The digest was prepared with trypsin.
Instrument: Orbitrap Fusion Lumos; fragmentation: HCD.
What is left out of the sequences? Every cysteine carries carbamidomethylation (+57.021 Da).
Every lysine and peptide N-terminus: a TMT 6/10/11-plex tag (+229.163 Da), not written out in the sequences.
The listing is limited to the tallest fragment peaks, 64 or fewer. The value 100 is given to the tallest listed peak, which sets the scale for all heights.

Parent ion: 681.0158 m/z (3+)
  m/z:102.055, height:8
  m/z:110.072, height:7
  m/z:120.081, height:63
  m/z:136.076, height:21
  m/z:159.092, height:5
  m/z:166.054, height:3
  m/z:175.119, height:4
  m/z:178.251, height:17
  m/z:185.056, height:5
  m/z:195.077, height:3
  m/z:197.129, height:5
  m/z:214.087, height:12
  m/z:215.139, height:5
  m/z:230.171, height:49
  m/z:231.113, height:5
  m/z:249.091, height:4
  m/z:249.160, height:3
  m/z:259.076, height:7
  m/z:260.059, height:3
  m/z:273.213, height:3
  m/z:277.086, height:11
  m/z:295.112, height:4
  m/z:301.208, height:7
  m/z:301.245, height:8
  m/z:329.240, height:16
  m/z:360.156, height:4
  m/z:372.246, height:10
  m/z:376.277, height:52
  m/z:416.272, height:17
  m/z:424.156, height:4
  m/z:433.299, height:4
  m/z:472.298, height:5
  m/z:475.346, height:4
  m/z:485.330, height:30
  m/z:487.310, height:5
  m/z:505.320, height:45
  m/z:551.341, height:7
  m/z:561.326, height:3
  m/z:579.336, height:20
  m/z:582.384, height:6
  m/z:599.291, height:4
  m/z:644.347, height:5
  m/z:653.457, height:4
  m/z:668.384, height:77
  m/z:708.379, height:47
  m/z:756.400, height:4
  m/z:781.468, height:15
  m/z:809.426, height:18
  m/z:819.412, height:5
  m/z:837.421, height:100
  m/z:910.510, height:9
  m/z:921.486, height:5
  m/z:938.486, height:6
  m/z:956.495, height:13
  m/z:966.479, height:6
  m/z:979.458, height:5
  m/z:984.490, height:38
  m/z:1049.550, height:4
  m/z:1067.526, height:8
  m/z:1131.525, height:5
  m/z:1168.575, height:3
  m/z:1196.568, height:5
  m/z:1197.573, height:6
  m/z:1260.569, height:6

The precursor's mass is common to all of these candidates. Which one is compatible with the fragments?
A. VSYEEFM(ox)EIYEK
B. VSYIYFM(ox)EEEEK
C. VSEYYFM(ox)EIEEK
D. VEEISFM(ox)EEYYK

Option A. Matched b and y ions stand at 13 for A, 5 for B, 5 for C and 2 for D.

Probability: 0.99
Labelled peaks: 102.055 immonium E, 120.081 immonium F, 136.076 immonium Y, 230.171 whole tag, 249.091 M(ox)E-CO internal, 259.076 M(ox)E-H2O internal, 277.086 M(ox)E internal, 295.112 FM(ox) internal, 301.245 a1, 329.240 b1, 376.277 y1, 416.272 b2, 424.156 EFM(ox) internal, 487.310 y2-H2O, 505.320 y2, 551.341 a3, 561.326 b3-H2O, 579.336 b3, 668.384 y3, 708.379 b4, 781.468 y4, 809.426 a5, 819.412 b5-H2O, 837.421 b5, 910.510 y5, 956.495 a6, 966.479 b6-H2O, 984.490 b6, 1067.526 b7-CH4SO, 1131.525 b7, 1196.568 b8-CH4SO, 1197.573 b8-CH4SO 13C, 1260.569 b8